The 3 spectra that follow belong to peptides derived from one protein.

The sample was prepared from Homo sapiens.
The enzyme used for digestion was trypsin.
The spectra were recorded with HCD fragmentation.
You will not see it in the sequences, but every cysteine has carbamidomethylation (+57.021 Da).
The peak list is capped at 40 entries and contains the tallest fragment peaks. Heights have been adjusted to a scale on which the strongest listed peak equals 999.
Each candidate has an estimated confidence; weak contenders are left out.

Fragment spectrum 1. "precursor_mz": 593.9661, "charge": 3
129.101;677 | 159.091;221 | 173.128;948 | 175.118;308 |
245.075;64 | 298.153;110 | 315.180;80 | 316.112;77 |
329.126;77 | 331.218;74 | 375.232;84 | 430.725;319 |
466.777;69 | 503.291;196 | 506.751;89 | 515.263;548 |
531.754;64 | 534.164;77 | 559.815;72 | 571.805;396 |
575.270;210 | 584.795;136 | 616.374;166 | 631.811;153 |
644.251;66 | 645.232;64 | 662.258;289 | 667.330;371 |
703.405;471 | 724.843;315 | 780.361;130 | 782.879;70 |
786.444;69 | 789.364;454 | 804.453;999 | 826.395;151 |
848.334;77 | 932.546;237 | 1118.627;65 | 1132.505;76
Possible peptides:
1) KSDDTDWKTSIQSLR (confidence 0.99)
Peak labels: 804.453 is y7; 703.405 is y6; 175.118 is y1; 662.258 is b6; 932.546 is y8; 159.091 is imm(W); 503.291 is y4; 616.374 is y5; 826.395 is y14++; 375.232 is y3; 315.180 is int. WK; 848.334 is b7; 559.815 is y9++; 782.879 is y13++; 466.777 is y8++; 786.444 is y7-H2O; 644.251 is b6-H2O; 1118.627 is y9; 645.232 is b6-NH3

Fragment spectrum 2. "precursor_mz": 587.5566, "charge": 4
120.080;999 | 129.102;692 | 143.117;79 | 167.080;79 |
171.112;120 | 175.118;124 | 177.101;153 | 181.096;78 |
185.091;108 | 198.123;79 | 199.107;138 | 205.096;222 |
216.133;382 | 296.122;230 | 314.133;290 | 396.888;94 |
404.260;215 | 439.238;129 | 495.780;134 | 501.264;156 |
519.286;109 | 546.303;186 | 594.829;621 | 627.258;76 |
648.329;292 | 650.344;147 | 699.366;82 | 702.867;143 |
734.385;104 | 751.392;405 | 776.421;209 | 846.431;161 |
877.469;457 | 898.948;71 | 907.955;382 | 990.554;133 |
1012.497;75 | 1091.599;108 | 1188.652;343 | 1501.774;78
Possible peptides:
1) FGLSKPSEPSEPTITKEDKTR (confidence 0.99)
Peak labels: 120.080 is imm(F); 594.829 is y10++; 877.469 is y7; 751.392 is y13++; 216.133 is int. SK; 907.955 is y16++; 1188.652 is y10; 648.329 is y5; 314.133 is int. PSE; 296.122 is int. PSE-H2O; 205.096 is b2; 404.260 is y3; 776.421 is y6; 546.303 is y9++; 846.431 is b8; 501.264 is y13+++; 177.101 is a2; 650.344 is y11-H2O++; 702.867 is y12++; 199.107 is int. PT; 495.780 is y8++; 990.554 is y8; 439.238 is y7++; 175.118 is y1; 171.112 is int. GL; 519.286 is y4; 1091.599 is y9; 185.091 is int. PS; 396.888 is y10+++; 143.117 is int. GL-CO; 167.080 is int. PS-H2O; 198.123 is int. SK-H2O; 181.096 is int. PT-H2O; 1501.774 is y13; 627.258 is int. PSEPSE; 1012.497 is b10-H2O; 898.948 is y16-H2O++

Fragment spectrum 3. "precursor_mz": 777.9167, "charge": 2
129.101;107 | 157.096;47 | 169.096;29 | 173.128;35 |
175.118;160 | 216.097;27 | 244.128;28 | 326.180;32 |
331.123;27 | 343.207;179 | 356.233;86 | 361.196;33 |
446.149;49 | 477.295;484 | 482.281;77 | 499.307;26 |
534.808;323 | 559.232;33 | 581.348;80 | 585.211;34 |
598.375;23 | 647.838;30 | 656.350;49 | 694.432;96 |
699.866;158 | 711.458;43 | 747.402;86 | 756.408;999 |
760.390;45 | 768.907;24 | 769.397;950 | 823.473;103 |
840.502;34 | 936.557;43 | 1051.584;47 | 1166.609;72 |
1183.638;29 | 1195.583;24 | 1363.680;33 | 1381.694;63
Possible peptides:
1) [Carbamyl]-LSQDDLEIVRPAR (confidence 0.99)
Peak labels: 769.397 is parent-NH3++; 477.295 is y8++; 534.808 is y9++; 343.207 is y3; 175.118 is y1; 699.866 is y12++; 129.101 is a1; 823.473 is y7-NH3; 694.432 is y6-NH3; 356.233 is y6++; 581.348 is y5-NH3; 482.281 is y4-NH3; 1166.609 is y10-NH3; 1381.694 is y12-NH3; 446.149 is int. SQDD; 656.350 is y11++; 1051.584 is y9-NH3; 157.096 is b1; 936.557 is y8-NH3; 711.458 is y6; 585.211 is b5-NH3; 840.502 is y7; 1363.680 is b12-NH3; 326.180 is y3-NH3; 647.838 is y11-NH3++; 169.096 is int. PA; 1183.638 is y10; 244.128 is b2; 216.097 is int. SQ; 331.123 is int. SQD; 499.307 is y4; 1195.583 is b10-NH3; 768.907 is parent-H2O++; 598.375 is y5

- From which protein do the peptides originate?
  Titin (TTN, Q8WZ42).